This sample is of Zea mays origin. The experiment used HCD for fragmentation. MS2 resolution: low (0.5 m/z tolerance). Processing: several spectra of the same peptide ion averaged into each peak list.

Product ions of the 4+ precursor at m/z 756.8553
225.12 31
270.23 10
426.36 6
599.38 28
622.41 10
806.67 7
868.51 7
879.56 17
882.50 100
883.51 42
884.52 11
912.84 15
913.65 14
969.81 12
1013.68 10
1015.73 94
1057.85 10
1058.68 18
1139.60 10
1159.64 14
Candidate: RLPFPSGAFDAIHC[Carbamidomethyl]GEC[Carbamidomethyl]NIPWHSNGGK - uncertain, 60%
Ions assigned:
599.38 → y6
882.50 → y8
270.23 → b2
1159.64 → b11
1015.73 → b18++
883.51 → y8 iso1